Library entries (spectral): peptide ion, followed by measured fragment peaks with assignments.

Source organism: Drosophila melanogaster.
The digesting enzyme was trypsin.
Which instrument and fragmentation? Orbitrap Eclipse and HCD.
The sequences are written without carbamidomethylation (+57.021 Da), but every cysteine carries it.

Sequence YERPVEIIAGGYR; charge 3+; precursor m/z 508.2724
129.055 3
129.102 24
130.086 6
131.070 9
133.086 9
136.076 25 imm Y
143.118 5
147.113 7
149.081 6
157.133 6 internal-IA-CO
158.092 5 y(1)-NH3
159.092 3
175.119 16 y(1)
185.128 4 internal-IA
185.165 8
197.128 3 internal-PV
199.180 32
201.123 10
205.107 4
213.160 5
227.175 21
309.174 4
310.159 8
321.156 7 y(2)-NH3
326.244 3
333.177 3
387.693 6 b(6)(2+)
395.204 7 y(3)
421.995 3
430.237 4
435.199 4 y(4)-NH3
449.214 8 b(3)
452.225 59 y(4)
462.219 5
480.877 5
481.079 3
489.690 3
489.889 4
490.089 3
506.235 4 y(5)-NH3
523.262 100 y(5)
535.308 4
535.810 4
577.246 9
603.382 7
617.339 4 a(5)
636.346 30 y(6)
645.335 8 b(5)
661.329 8
690.329 22
734.415 3
746.383 12 a(6)
749.428 5 y(7)
774.377 97 b(6)
778.440 6
789.397 50
802.475 3
822.465 4
845.446 4
859.465 18 a(7)
887.460 61 b(7)
902.481 14
972.547 5 a(8)
1000.544 6 b(8)
P(correct): 0.99